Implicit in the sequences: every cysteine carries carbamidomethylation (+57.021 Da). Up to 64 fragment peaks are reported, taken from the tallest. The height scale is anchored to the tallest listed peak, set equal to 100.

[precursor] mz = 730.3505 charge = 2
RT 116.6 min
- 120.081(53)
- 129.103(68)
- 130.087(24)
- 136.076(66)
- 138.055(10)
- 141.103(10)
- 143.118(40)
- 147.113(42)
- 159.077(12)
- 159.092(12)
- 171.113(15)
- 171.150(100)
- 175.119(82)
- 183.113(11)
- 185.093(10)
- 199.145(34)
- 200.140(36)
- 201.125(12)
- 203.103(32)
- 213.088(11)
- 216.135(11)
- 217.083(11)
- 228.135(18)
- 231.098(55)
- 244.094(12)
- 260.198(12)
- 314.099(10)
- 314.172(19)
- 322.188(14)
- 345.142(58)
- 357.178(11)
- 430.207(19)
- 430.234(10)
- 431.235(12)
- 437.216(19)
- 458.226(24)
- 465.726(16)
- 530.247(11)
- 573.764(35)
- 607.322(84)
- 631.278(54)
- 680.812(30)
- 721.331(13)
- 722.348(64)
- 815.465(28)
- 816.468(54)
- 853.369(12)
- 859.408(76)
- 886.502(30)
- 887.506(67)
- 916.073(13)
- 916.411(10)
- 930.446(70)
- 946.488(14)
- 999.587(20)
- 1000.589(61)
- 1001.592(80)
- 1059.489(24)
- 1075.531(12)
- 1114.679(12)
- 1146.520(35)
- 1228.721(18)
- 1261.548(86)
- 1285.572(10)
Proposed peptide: VVDSEAHDGIFDR, probability 99%
Elemental formula: C62H94N18O23
Calculated monoisotopic mass: 1458.6739 Da
Mass error: +8.6 ppm
Explained intensity: 49%
Backbone bonds with an ion: 10 of 12
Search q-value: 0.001
Protein: Gelsolin-like domain-containing protein (A0A8R1WEF7)
Location: 209-221
Matched peaks:
120.081	immonium F
143.118	internal GI-CO
171.113	internal GI
171.150	a2
175.119	y1
199.145	b2
217.083	internal SE
314.172	b3
430.207	y7²⁺
437.216	y3
465.726	y8²⁺
530.247	b5
573.764	y10²⁺
607.322	y5
631.278	y11²⁺
680.812	y12²⁺
722.348	y6
853.369	b8
859.408	y7
930.446	y8
1059.489	y9
1146.520	y10
1261.548	y11
1285.572	b12

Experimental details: Derived from Bombyx mori. The study characterises the N-glycome and N-glycoproteome of the silkworm Bombyx mori larvae and pupae, including virus-susceptible and virus-resistant strains, and finds glucuronylated and phosphorylcholine-modified glycans. The deposited run is a HILIC-enriched tryptic glycopeptide sample used to identify which proteins carry these glycans. Experimental condition: extract: HILIC glycopeptide enrichment, trypsin in-solution digest. The proteins were cleaved with trypsin. Run on Q Exactive HF, fragmented with HCD.